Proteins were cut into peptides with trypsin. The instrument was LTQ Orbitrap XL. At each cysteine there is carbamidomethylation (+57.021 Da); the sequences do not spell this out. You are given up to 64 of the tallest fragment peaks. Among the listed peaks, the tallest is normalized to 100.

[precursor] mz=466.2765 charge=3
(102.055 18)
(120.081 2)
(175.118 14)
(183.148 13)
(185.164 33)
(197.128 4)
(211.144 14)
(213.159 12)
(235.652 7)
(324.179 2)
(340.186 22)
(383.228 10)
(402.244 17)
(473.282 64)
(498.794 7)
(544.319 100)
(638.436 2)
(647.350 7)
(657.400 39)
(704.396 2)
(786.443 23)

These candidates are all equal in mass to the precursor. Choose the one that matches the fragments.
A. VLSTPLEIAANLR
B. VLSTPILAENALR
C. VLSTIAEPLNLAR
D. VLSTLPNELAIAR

Option: A; peptide: VLSTPLEIAANLR. A count of matched b and y ions gives 8 for A, 5 for B, 4 for C and 4 for D.

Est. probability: 0.99
Annotation: 102.055 Imm-E, 175.118 y1, 183.148 int PL-CO, 185.164 a2, 211.144 int PL, 213.159 b2, 340.186 int PLE, 383.228 b4-H2O, 402.244 y3, 473.282 y4, 498.794 y9^2, 544.319 y5, 657.400 y6, 786.443 y7